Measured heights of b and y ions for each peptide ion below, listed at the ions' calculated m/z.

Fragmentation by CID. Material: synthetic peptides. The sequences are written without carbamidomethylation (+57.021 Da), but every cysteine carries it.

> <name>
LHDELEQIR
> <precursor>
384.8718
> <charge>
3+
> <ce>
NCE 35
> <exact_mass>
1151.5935
175.119 ... 171 (y_1)
208.634 ... 92 (y_3²⁺)
248.114 ... 8 (b_4²⁺)
251.150 ... 20 (b_2)
273.156 ... 118 (y_4²⁺)
288.203 ... 265 (y_2)
304.656 ... 279 (b_5²⁺)
329.698 ... 44 (y_5²⁺)
366.177 ... 62 (b_3)
369.177 ... 803 (b_6²⁺)
394.219 ... 4 (y_6²⁺)
416.262 ... 999 (y_3)
433.206 ... 267 (b_7²⁺)
451.733 ... 7 (y_7²⁺)
489.748 ... 53 (b_8²⁺)
495.220 ... 269 (b_4)
520.262 ... 18 (y_8²⁺)
545.304 ... 289 (y_4)
608.304 ... 301 (b_5)
658.388 ... 3 (y_5)
737.346 ... 69 (b_6)
865.405 ... 14 (b_7)

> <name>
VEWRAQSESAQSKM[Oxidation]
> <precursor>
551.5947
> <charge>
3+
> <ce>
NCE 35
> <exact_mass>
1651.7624
166.053 ... 30 (y_1)
229.118 ... 153 (b_2)
255.123 ... 19 (y_4²⁺)
286.153 ... 8 (b_4²⁺)
290.642 ... 13 (y_5²⁺)
294.148 ... 24 (y_2)
334.158 ... 39 (y_6²⁺)
381.180 ... 130 (y_3)
385.701 ... 75 (b_6²⁺)
415.198 ... 28 (b_3)
429.217 ... 33 (b_7²⁺)
442.195 ... 50 (y_8²⁺)
493.738 ... 125 (b_8²⁺)
506.224 ... 20 (y_9²⁺)
509.239 ... 240 (y_4)
537.254 ... 84 (b_9²⁺)
571.299 ... 25 (b_4)
572.773 ... 87 (b_10²⁺)
580.276 ... 141 (y_5)
619.793 ... 53 (y_11²⁺)
636.802 ... 144 (b_11²⁺)
642.336 ... 25 (b_5)
667.308 ... 315 (y_6)
680.318 ... 79 (b_12²⁺)
712.833 ... 999 (y_12²⁺)
744.365 ... 415 (b_13²⁺)
770.394 ... 87 (b_6)
777.354 ... 198 (y_13²⁺)
796.351 ... 31 (y_7)
857.426 ... 33 (b_7)
883.383 ... 77 (y_8)
986.469 ... 48 (b_8)
1011.441 ... 1 (y_9)
1073.501 ... 17 (b_9)
1082.478 ... 3 (y_10)
1144.538 ... 14 (b_10)
1272.597 ... 11 (b_11)
1359.629 ... 7 (b_12)

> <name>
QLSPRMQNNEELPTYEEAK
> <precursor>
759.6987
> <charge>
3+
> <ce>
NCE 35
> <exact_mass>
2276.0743
218.150 ... 13 (y_2)
242.150 ... 24 (b_2)
320.153 ... 2 (y_5²⁺)
329.182 ... 34 (b_3)
347.193 ... 28 (y_3)
357.192 ... 4 (b_6²⁺)
419.203 ... 256 (y_7²⁺)
421.221 ... 8 (b_7²⁺)
426.235 ... 4 (b_4)
475.745 ... 103 (y_8²⁺)
476.235 ... 103 (y_4)
478.243 ... 15 (b_8²⁺)
535.264 ... 45 (b_9²⁺)
540.266 ... 8 (y_9²⁺)
582.336 ... 32 (b_5)
599.785 ... 98 (b_10²⁺)
639.298 ... 66 (y_5)
661.809 ... 11 (y_11²⁺)
664.307 ... 131 (b_11²⁺)
713.376 ... 195 (b_6)
718.831 ... 17 (y_12²⁺)
720.849 ... 291 (b_12²⁺)
740.346 ... 69 (y_6)
837.399 ... 999 (y_7)
841.435 ... 18 (b_7)
926.431 ... 16 (y_15²⁺)
950.483 ... 216 (y_8)
955.478 ... 10 (b_8)
965.952 ... 10 (b_16²⁺)
1030.473 ... 23 (b_17²⁺)
1069.521 ... 8 (b_9)
1075.015 ... 18 (y_18²⁺)
1079.526 ... 186 (y_9)
1198.563 ... 4 (b_10)
1208.568 ... 49 (y_10)
1322.611 ... 9 (y_11)
1327.606 ... 5 (b_11)
1436.654 ... 3 (y_12)
1440.690 ... 12 (b_12)
1695.753 ... 1 (y_14)

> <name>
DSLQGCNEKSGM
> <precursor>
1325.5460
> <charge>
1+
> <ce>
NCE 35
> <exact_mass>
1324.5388
422.207 ... 58 (y_4)
444.209 ... 38 (b_4)
501.230 ... 18 (b_5)
551.249 ... 36 (y_5)
661.261 ... 40 (b_6)
665.292 ... 115 (y_6)
775.304 ... 43 (b_7)
825.323 ... 77 (y_7)
882.344 ... 394 (y_8)
904.346 ... 379 (b_8)
1010.403 ... 80 (y_9)
1032.442 ... 106 (b_9)
1119.474 ... 681 (b_10)
1123.487 ... 167 (y_10)
1176.495 ... 229 (b_11)
1210.519 ... 999 (y_11)